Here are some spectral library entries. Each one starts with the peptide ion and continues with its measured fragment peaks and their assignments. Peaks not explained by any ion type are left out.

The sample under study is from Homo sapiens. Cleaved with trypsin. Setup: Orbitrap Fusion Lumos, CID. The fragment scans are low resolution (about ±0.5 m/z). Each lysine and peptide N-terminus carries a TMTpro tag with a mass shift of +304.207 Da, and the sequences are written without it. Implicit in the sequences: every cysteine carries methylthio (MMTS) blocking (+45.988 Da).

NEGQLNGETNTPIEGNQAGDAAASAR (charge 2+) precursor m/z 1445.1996
1929.90 → 16 "y20"
1801.92 → 25 "b14"
1743.83 → 25 "y18"
1672.86 → 16 "b13"
1642.79 → 14 "y17"
1528.76 → 20 "y16"
1463.73 → 35 "b11 iso1"
1462.74 → 32 "b11"
1427.81 → 100 "y15"
1410.74 → 15 "y15-NH3"
1362.72 → 29 "b10 iso1"
1361.73 → 31 "b10"
1344.74 → 12 "b10-NH3"
1248.67 → 12 "b9 iso1"
1247.67 → 15 "b9"
1218.59 → 30 "y13 iso1"
1217.60 → 35 "y13"
1147.63 → 28 "b8 iso1"
1146.64 → 39 "b8"
1089.53 → 54 "y12 iso1"
1088.56 → 70 "y12"
961.51 → 18 "b6 iso1"
960.57 → 27 "b6"
846.57 → 22 "b5"
789.44 → 12 "y9"
733.45 → 24 "b4"
718.40 → 12 "y8"
548.35 → 13 "b2"
547.35 → 20 "y6 iso1"
546.39 → 60 "y6"
Estimated confidence: 0.99

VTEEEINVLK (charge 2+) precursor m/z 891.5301
1379.75 → 23 "y9 iso1"
1378.74 → 80 "y9"
1332.72 → 29 "b9 iso1"
1331.72 → 86 "b9"
1277.69 → 12 "y8"
1219.63 → 25 "b8 iso1"
1218.63 → 100 "b8"
1148.64 → 22 "y7"
1120.47 → 13 "b7 iso1"
1119.54 → 40 "b7"
1019.64 → 24 "y6"
1006.52 → 15 "b6 iso1"
1005.55 → 58 "b6"
882.73 → 84 "prec-H2O 2+"
874.34 → 10 "y5-NH3 iso1"
873.50 → 23 "y5-NH3"
778.43 → 13 "y4 iso1"
777.52 → 54 "y4"
763.41 → 36 "b4"
663.48 → 29 "y3"
634.39 → 30 "b3"
565.33 → 11 "y2 iso1"
564.38 → 72 "y2"
451.31 → 92 "y1"
404.26 → 40 "b1"
376.32 → 11 "a1"
Estimated confidence: 0.99

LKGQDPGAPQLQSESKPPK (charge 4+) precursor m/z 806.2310
1375.87 → 8 "b8"
1150.72 → 12 "b5"
1036.67 → 100 "y14 2+"
1027.75 → 7 "y14-H2O 2+"
924.25 → 31 "y11 2+"
921.69 → 13 "b12 2+"
859.80 → 32 "b16 3+"
857.59 → 8 "b11 2+"
853.90 → 9 "b16-H2O 3+"
850.45 → 6 "b2"
811.94 → 5 "y9 2+"
754.88 → 9 "y8 2+"
690.86 → 8 "y7 2+"
688.58 → 23 "b8 2+"
646.49 → 6 "y3 iso1"
645.38 → 57 "y3"
575.73 → 94 "b5 2+"
539.27 → 5 "y4 2+"
518.25 → 5 "b4 2+"
451.25 → 9 "y1"
Estimated confidence: 0.99